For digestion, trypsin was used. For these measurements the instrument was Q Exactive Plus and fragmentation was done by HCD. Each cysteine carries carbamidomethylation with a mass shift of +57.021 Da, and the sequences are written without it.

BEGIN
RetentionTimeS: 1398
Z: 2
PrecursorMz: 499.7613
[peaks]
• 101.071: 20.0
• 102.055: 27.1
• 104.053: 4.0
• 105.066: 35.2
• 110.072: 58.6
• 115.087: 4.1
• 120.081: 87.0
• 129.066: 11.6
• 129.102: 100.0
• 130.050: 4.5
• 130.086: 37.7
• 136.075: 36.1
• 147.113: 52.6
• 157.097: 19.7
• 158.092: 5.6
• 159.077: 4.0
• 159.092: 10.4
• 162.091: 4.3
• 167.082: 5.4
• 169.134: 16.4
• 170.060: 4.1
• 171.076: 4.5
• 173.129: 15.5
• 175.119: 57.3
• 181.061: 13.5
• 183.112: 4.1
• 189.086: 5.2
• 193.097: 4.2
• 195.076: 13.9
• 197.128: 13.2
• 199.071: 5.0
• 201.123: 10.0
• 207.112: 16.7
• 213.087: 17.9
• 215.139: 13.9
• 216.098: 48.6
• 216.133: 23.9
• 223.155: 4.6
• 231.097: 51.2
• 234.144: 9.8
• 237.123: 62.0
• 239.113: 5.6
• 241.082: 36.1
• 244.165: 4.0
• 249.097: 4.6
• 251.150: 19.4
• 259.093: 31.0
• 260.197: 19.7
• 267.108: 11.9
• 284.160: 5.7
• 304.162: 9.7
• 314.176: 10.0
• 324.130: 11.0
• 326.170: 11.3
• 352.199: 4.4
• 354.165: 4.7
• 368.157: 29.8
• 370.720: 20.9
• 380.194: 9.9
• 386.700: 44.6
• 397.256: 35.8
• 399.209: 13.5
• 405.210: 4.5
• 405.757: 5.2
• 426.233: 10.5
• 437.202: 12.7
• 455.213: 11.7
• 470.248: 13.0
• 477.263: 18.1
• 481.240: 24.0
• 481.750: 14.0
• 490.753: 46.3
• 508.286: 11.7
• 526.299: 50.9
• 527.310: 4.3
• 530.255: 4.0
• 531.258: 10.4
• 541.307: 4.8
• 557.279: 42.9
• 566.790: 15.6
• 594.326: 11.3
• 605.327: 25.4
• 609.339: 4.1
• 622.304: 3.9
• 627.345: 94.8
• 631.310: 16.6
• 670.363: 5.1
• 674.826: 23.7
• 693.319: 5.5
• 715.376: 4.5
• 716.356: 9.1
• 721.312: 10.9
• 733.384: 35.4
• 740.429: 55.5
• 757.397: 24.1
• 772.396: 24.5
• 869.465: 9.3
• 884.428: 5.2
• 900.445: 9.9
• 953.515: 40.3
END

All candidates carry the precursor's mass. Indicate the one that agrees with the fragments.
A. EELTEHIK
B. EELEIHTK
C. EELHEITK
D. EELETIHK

Candidate A. Ion matches (b and y): 10 for A, 7 for B, 7 for C and 8 for D.

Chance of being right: 99%
Peaks accounted for:
a(1) 102.055
Imm-H 110.072
y(1)-H2O 129.102
y(1)-NH3 130.086
y(1) 147.113
a(2) 231.097
b(2)-H2O 241.082
b(2) 259.093
y(2) 260.197
y(5)^2 314.176
b(3)-H2O 354.165
int. TEH 368.157
y(6)^2 370.720
int. EHI 380.194
y(3) 397.256
y(7)-H2O^2 426.233
b(4)-H2O 455.213
int. LTEH 481.240
precursor-H2O^2 490.753
y(4)-H2O 508.286
y(4) 526.299
y(5)-H2O 609.339
y(5) 627.345
b(6)-H2O 721.312
y(6) 740.429
y(7) 869.465